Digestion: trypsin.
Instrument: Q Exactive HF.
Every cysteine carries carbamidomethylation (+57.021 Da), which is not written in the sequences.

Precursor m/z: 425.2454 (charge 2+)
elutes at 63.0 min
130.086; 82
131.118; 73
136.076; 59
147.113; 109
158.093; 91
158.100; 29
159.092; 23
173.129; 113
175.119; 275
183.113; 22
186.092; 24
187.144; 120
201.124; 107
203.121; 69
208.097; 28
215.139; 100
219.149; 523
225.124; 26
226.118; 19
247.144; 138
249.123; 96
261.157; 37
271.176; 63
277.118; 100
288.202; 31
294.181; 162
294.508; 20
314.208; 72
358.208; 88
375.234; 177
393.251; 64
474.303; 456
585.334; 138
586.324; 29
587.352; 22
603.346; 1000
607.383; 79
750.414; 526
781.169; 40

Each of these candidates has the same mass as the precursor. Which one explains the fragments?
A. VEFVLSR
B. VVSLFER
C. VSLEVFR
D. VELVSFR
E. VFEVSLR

Choose E, VFEVSLR. b and y ions matched in the spectrum: 4 for A, 2 for B, 2 for C, 2 for D and 7 for E.

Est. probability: 99%
Labelled peaks:
* 158.093 = y1-NH3
* 173.129 = int(SL-CO)
* 175.119 = y1
* 183.113 = int(SL-H2O)
* 201.124 = int(SL)
* 219.149 = a2
* 247.144 = b2
* 249.123 = int(FE-CO)
* 271.176 = y2-NH3
* 277.118 = int(FE)
* 288.202 = y2
* 358.208 = y3-NH3
* 375.234 = y3
* 474.303 = y4
* 585.334 = y5-H2O
* 586.324 = y5-NH3
* 603.346 = y5
* 750.414 = y6